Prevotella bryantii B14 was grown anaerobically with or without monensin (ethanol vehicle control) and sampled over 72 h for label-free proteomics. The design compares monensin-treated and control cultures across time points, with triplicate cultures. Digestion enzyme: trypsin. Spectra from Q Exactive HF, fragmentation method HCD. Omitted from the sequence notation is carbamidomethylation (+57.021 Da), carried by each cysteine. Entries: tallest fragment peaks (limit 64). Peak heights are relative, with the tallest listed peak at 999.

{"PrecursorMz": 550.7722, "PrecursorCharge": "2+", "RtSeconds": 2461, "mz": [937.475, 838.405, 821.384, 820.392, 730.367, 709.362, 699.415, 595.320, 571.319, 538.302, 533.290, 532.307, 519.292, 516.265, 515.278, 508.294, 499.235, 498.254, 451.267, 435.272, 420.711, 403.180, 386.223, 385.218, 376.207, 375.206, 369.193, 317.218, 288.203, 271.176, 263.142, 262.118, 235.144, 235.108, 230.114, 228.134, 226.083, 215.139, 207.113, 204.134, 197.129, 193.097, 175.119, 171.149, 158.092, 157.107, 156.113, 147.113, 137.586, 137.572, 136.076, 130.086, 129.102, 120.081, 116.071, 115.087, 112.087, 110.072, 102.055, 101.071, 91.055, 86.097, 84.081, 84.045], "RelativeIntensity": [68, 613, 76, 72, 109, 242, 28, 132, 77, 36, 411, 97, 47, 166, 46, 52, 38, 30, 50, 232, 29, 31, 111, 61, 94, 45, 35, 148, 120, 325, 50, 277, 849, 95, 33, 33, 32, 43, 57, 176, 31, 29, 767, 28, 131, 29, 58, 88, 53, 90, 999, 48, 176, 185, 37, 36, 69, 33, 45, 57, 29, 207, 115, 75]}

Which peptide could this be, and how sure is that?
YVENGSYLR
Probability: 99%
Lower-ranked matches: nothing close

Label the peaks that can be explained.
84.045 E-H2O immonium, 86.097 L/I immonium, 102.055 E immonium, 112.087 R-NH3 immonium, 136.076 Y immonium, 157.107 y1-H2O, 158.092 y1-NH3, 175.119 y1, 235.144 a2, 263.142 b2, 271.176 y2-NH3, 288.203 y2, 451.267 y3, 538.302 y4, 595.320 y5, 709.362 y6, 820.392 y7-H2O, 821.384 y7-NH3, 838.405 y7, 937.475 y8